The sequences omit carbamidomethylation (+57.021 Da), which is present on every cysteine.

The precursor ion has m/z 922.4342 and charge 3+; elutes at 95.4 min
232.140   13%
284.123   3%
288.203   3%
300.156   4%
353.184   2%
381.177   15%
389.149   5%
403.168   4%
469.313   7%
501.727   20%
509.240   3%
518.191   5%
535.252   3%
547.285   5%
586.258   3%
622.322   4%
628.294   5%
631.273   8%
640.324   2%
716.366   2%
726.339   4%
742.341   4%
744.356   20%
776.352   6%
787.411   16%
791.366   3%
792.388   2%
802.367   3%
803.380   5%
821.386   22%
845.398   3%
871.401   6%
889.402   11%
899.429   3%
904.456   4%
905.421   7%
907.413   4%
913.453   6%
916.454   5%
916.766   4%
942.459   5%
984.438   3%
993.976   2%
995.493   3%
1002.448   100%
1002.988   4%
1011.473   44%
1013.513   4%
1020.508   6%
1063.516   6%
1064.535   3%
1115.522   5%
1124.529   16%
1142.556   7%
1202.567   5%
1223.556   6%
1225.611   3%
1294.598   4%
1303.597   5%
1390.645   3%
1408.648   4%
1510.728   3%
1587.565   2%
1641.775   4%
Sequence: LLDCLEPPGEPGPSTSIPENDTVDGR
Match confidence: probable, 90%
Molecular formula: C116H185N31O45S | Theoretical neutral mass: 2764.2862 Da | Mass error: -1.9 ppm | Residues the ladder does not order: L1-E6, P7-G9, P11-P13, P18-E19, N20-D21, T22-D24, G25-R26
Marked peaks: 232.140 y2, 547.285 y5, 776.352 y7, 1002.448 y9, 501.727 y9^2, 1115.522 y10, 1202.567 y11, 1303.597 y12, 1390.645 y13, 1641.775 y16, 821.386 y16^2, 1011.473 y20^2, 744.356 b6, 995.493 b9, 1124.529 b10, 984.438 y9-H2O, 905.421 y18-H2O^2, 726.339 b6-H2O, 716.366 a6, 916.766 precursor-NH3^3, 284.123 internal-PGE, 381.177 internal-EPPG, 389.149 internal-LDC, 518.191 internal-DCLE, 535.252 internal-PPGEPG

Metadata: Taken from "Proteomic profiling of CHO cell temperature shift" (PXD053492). The biological source of the sample is Cricetulus griseus. Recorded for this sample: strain: CHO-K1 (monoclonal antibody producing); material: cells; medium: SFM-II; treatment: temperature shift to 31 °C. Proteins were cut into peptides with trypsin. Recorded with HCD fragmentation (instrument: Orbitrap Eclipse).